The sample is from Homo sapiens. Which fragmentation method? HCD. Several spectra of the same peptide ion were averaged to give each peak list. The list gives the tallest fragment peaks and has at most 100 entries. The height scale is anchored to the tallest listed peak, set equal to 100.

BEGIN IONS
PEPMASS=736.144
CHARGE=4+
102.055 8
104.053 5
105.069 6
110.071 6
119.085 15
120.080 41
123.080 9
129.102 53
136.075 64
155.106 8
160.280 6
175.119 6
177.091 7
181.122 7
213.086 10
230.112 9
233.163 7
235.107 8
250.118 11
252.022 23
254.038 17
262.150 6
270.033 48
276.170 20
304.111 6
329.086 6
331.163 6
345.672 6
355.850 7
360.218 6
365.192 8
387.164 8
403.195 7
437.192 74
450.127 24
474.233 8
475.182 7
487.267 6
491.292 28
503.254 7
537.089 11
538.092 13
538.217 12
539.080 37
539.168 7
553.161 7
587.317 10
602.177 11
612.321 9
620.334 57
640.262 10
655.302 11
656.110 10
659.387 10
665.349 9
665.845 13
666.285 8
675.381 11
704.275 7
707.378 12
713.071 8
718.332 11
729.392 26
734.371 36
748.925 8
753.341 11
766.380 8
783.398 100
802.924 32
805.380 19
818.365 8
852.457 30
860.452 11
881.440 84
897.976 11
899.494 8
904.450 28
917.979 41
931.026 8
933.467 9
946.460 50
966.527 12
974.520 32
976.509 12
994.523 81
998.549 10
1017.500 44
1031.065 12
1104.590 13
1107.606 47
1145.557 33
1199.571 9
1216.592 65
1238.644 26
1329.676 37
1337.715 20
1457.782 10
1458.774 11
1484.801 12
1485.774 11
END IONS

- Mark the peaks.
  491.292  y4+
620.334  y5+ +E
783.398  y6+ +Y
946.460  y7+ +Y
1017.500  y8+ +A
1145.557  y9+ +Q
1216.592  y10+ +A
1329.676  y11+ +L
1457.782  y12+ +K
729.392  y12++
802.924  y13++ +F
852.457  y14++ +V
917.979  y15++ +M
612.321  y15+++
974.520  y16++ +L
1031.065  y17++ +L
1104.590  y18++ +F
734.371  b6+
881.440  b7+ +F
994.523  b8+ +L
1107.606  b9+ +L
1238.644  b10+ +M
1337.715  b11+ +V
998.549  b17++
129.102  y1-H2O+
1199.571  y10-NH3+
587.317  b5-H2O+
976.509  b8-H2O+
966.527  a8+
235.107  AY internal
276.170  FK internal
474.233  ESTR internal
102.055  imm. E
104.053  imm. M
120.080  imm. F
136.075  imm. Y
1458.774  y12+ iso1

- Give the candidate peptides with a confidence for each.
  KIDFTEFLLMVFKLAQAYYESTRK (confidence 0.99)